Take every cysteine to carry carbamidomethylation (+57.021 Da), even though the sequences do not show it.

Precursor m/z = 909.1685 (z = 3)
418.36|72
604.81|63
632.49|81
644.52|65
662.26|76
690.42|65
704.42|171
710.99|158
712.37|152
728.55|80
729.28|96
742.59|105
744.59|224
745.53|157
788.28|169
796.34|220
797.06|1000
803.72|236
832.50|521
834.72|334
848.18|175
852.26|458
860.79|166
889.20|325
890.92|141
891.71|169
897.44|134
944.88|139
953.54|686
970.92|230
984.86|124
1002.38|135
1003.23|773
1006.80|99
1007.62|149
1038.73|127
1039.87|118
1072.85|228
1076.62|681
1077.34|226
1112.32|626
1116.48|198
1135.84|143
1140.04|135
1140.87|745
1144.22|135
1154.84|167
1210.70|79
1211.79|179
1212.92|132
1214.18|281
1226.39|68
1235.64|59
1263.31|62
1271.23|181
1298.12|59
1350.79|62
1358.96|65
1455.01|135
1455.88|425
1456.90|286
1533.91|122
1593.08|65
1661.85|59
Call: LANFGAFVEIAPGVQGLVHISEIAHK(+8.01) - 0.90
Mods: a heavy SILAC label on K26
Elemental formula: C120[13C]6H197N31[15N]2O34
Calculated monoisotopic mass: 2724.4843 Da
Precursor error: -0.2 ppm
Explained intensity: 52%
Protein: Small ribosomal subunit protein bS1 (rpsA, Q99U14)
Position in protein: 289-314
Protein's organism: Staphylococcus aureus
Order not fixed by the main ion series: L1-A2, P12-G13, V14-Q15, L17-K26
Annotated peaks:
418.36 a4
644.52 b13^2+
704.42 b7-NH3
710.99 y13-H2O^2+
797.06 y15^2+
832.50 y16^2+
848.18 y24^3+
889.20 y17^2+
953.54 y18^2+
1003.23 y19^2+
1076.62 y20^2+
1112.32 y21^2+
1116.48 b11-NH3 or b22-H2O^2+
1140.87 y22^2+
1154.84 y10
1211.79 y11
1212.92 y11 iso1
1214.18 y23^2+
1271.23 y24^2+
1593.08 y15

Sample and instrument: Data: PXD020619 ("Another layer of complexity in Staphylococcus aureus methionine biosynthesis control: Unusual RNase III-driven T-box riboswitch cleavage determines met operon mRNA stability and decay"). The sample is from Staphylococcus aureus subsp. aureus str. Newman. Recorded for this sample: strain: Newman; material: cells; medium: chemically defined medium without methionine; treatment: methionine addition after methionine deprivation; dose: 10 mM methionine. Protease: trypsin. Fragment masses are of low resolution, good to about 0.5 m/z.